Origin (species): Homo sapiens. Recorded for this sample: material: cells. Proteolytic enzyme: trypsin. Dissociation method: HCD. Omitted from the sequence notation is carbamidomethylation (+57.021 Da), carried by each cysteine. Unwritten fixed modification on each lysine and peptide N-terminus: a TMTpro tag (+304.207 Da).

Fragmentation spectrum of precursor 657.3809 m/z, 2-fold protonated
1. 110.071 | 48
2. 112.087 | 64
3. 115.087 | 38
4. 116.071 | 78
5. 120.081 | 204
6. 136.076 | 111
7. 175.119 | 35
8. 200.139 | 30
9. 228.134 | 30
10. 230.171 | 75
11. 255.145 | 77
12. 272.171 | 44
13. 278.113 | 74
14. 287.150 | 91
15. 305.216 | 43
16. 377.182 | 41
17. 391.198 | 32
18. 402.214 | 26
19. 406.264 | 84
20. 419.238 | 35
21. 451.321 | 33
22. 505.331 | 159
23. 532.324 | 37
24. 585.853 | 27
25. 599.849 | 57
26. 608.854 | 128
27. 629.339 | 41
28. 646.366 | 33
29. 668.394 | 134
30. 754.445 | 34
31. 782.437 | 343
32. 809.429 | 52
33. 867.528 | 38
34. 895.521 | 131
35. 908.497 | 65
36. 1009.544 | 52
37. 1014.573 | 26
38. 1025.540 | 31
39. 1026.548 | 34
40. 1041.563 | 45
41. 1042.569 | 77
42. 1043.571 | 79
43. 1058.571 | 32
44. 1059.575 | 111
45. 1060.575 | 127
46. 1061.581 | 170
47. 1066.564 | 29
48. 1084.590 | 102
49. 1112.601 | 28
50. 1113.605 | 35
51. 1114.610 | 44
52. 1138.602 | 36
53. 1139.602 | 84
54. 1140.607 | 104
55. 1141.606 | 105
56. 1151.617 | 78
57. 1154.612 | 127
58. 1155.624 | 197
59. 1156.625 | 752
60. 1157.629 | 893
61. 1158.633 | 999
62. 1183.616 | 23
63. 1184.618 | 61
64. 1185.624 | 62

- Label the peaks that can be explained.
  112.087	R-NH3 immonium
116.071	y1
120.081	F immonium
136.076	Y immonium
255.145	y2-NH3
272.171	y2
305.216	whole tag
377.182	internal-VYN
391.198	internal-YNI
402.214	y3-NH3
406.264	b1
419.238	y3
505.331	b2
532.324	y4
599.849	b7(2+)
629.339	y5-NH3
646.366	y5
668.394	b3
754.445	a4
782.437	b4
809.429	y6
867.528	a5
895.521	b5
908.497	y7

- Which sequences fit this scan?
  TVYNIFRP
Confidence: near certain